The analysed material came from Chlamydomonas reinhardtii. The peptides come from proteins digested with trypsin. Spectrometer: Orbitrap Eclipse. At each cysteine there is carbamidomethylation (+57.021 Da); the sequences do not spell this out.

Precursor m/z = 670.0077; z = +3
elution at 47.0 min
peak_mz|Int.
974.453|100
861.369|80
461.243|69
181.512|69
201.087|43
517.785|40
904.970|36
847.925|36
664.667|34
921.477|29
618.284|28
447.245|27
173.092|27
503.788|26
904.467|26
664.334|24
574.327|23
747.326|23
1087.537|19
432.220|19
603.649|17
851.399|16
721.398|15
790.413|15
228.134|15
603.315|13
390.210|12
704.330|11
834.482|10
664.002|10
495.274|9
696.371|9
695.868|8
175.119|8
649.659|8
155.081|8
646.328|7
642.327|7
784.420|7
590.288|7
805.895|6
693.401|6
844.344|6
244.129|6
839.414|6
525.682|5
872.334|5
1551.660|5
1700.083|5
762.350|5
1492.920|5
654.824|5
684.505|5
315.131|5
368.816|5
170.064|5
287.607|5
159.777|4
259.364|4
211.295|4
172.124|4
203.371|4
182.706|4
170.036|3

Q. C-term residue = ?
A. The residue is arginine (R).

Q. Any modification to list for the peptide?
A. No.

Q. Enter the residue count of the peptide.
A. 17 residues long.

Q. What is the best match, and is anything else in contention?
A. AEIDKLNHIINEADQER
Probability: 99%

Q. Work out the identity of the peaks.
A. 173.092 -> a(2); 175.119 -> y(1); 201.087 -> b(2); 228.134 -> internal-LN; 244.129 -> internal-DK; 315.131 -> internal-NEA; 432.220 -> y(3); 461.243 -> b(8)²⁺; 517.785 -> b(9)²⁺; 574.327 -> b(10)²⁺; 603.315 -> y(15)³⁺; 603.649 -> y(15)³⁺ 13C; 618.284 -> y(5); 646.328 -> y(16)³⁺; 664.002 -> p-H2O³⁺; 664.334 -> p-NH3³⁺; 664.667 -> p-NH3³⁺ 13C; 695.868 -> b(12)²⁺; 696.371 -> b(12)²⁺ 13C; 747.326 -> y(6); 784.420 -> b(7); 790.413 -> y(13)²⁺; 839.414 -> y(14)-NH3²⁺; 844.344 -> y(7)-NH3; 847.925 -> y(14)²⁺; 861.369 -> y(7); 904.467 -> y(15)²⁺; 904.970 -> y(15)²⁺ 13C; 921.477 -> b(8); 974.453 -> y(8); 1087.537 -> y(9)